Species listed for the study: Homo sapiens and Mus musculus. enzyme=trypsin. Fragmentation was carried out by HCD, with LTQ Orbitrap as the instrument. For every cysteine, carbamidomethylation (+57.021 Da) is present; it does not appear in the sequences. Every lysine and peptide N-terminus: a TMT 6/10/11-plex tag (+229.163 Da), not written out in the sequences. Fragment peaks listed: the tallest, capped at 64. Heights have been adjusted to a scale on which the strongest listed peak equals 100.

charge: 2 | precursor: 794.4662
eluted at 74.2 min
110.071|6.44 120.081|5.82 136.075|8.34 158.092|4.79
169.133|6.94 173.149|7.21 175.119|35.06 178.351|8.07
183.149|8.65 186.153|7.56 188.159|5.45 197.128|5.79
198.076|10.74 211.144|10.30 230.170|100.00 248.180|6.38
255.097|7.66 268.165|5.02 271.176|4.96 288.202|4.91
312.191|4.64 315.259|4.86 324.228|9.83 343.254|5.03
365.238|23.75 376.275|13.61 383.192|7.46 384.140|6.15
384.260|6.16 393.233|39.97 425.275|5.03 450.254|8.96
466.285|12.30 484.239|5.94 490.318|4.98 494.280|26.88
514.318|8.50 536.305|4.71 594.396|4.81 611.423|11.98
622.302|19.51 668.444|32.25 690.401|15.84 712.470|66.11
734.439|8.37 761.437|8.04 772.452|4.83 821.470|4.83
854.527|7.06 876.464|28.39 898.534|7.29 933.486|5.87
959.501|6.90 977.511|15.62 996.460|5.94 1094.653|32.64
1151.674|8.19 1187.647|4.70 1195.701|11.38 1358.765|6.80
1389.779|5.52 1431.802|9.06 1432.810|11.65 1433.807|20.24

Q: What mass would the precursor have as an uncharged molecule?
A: 1586.918 Da; that is (m/z − 1.00728) times 2.

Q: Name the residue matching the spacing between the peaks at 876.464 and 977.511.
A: The residue mass of threonine (T) is 101.048, which matches the gap of 101.047.

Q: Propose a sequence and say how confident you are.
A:
1) YTPVADTPILIR (secure, 99%)

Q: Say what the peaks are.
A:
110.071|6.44 [n/a] 120.081|5.82 [n/a] 136.075|8.34 [imm. Y] 158.092|4.79 [y(1)-NH3]
169.133|6.94 [int. PV-CO] 173.149|7.21 [n/a] 175.119|35.06 [y(1)] 178.351|8.07 [n/a]
183.149|8.65 [int. PI-CO] 186.153|7.56 [n/a] 188.159|5.45 [n/a] 197.128|5.79 [int. PV]
198.076|10.74 [n/a] 211.144|10.30 [int. PI] 230.170|100.00 [tag ion] 248.180|6.38 [n/a]
255.097|7.66 [n/a] 268.165|5.02 [int. PVA] 271.176|4.96 [y(2)-NH3] 288.202|4.91 [y(2)]
312.191|4.64 [int. TPI] 315.259|4.86 [n/a] 324.228|9.83 [int. PIL] 343.254|5.03 [n/a]
365.238|23.75 [a(1)] 376.275|13.61 [n/a] 383.192|7.46 [int. PVAD] 384.140|6.15 [n/a]
384.260|6.16 [y(3)-NH3] 393.233|39.97 [b(1)] 425.275|5.03 [int. TPIL] 450.254|8.96 [n/a]
466.285|12.30 [a(2)] 484.239|5.94 [int. PVADT] 490.318|4.98 [n/a] 494.280|26.88 [b(2)]
514.318|8.50 [n/a] 536.305|4.71 [n/a] 594.396|4.81 [y(5)-NH3] 611.423|11.98 [y(5)]
622.302|19.51 [n/a] 668.444|32.25 [n/a] 690.401|15.84 [b(4)] 712.470|66.11 [y(6)]
734.439|8.37 [n/a] 761.437|8.04 [b(5)] 772.452|4.83 [n/a] 821.470|4.83 [n/a]
854.527|7.06 [n/a] 876.464|28.39 [b(6)] 898.534|7.29 [y(8)] 933.486|5.87 [n/a]
959.501|6.90 [b(7)-H2O] 977.511|15.62 [b(7)] 996.460|5.94 [n/a] 1094.653|32.64 [y(10)]
1151.674|8.19 [n/a] 1187.647|4.70 [b(9)] 1195.701|11.38 [y(11)] 1358.765|6.80 [n/a]
1389.779|5.52 [n/a] 1431.802|9.06 [n/a] 1432.810|11.65 [n/a] 1433.807|20.24 [n/a]

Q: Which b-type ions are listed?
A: b1, b2, b4, b5, b6, b7 and b9.